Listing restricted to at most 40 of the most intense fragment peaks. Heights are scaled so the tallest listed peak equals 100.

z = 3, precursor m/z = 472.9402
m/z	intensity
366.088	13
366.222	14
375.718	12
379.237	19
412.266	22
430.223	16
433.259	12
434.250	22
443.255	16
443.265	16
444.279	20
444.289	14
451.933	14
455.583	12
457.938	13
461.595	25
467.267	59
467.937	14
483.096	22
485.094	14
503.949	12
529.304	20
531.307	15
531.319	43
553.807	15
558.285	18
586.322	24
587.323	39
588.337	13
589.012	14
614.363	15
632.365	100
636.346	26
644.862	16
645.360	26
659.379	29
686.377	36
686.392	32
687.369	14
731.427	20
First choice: KQSVDKVTSPTKV [99%]
PTMs: none | Organism: Mus musculus
Interpreted peaks:
366.222 → y7++
443.265 → b4+
444.279 → y4+
467.267 → precursor-NH3+++
531.319 → y5+
558.285 → b5+
586.322 → b11++
614.363 → y6-H2O+
632.365 → y6+
636.346 → y12-NH3++
644.862 → y12++
645.360 → y12++ 13C
686.377 → b6+
731.427 → y7+

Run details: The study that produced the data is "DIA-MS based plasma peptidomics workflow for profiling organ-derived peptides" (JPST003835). The analysed material came from Mus musculus. Sample conditions: material: liver; extract: endogenous peptide extract. A protease was not used on the sample before the peptides were measured. Tandem mass spectra were obtained on timsTOF HT.